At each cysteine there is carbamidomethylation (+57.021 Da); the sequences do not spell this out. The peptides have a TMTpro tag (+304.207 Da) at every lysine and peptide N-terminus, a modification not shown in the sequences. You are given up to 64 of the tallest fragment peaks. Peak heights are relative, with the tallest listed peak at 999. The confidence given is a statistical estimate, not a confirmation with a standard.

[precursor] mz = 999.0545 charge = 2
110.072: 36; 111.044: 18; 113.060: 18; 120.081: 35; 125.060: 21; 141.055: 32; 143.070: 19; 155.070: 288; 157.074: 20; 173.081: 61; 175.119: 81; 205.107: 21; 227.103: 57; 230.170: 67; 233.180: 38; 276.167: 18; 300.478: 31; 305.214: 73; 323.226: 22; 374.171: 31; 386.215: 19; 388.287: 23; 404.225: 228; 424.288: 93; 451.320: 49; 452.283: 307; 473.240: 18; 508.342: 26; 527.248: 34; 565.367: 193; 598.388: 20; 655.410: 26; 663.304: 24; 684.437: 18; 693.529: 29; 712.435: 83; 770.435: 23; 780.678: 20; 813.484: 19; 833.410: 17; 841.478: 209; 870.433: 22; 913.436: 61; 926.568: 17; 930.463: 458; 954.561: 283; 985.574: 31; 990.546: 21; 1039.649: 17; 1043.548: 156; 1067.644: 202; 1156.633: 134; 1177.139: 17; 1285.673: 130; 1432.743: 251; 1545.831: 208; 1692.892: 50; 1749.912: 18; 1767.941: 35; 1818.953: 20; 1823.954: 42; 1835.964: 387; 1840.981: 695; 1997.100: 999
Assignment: FIFEIIPGLSGDQTR
Match confidence: 0.99
Modified residues: only the fixed ones; Error: -0.5 ppm; Share of listed intensity explained: 65%; Bonds covered: 11 of 14; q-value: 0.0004; Protein: Rho GTPase-activating protein 25-like (LOC103056863, A0A9F2NW44); Position in protein: 110-124; Protein's organism: Python bivittatus; Order not shown by the fragments: G8-L9, S10-D12
Interpreted peaks: 1997.10 precursor; 930.46 y9; 452.28 b1; 954.56 b5; 1432.74 y13; 404.23 y3; 841.48 b4; 1545.83 y14; 1067.64 b6; 565.37 b2; 1043.55 y10; 1156.63 y11; 1285.67 y12; 424.29 a1; 712.44 b3; 175.12 y1; 305.21 whole tag; 913.44 y9-NH3; 120.08 immonium F; 527.25 internal PGLSGD; 663.30 y6; 990.55 precursor-NH3++; 813.48 a4; 386.22 y3-H2O; 684.44 a3; 276.17 y2; 833.41 y8; 926.57 a5; 1039.65 a6

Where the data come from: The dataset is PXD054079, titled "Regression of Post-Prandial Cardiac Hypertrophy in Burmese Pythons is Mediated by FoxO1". The specimen is from Python bivittatus. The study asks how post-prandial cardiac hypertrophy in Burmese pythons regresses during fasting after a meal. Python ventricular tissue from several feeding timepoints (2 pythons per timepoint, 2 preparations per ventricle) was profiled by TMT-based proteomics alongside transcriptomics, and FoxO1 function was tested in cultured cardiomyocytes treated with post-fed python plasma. Sample conditions: material: heart ventricle tissue; mixed: pooled feeding timepoints (TMT multiplex). The enzyme used for digestion was trypsin. Acquisition instrument: Q Exactive HF-X. The peak lists were processed by MaxQuant, which moves fragments of known charge to their 1+ m/z.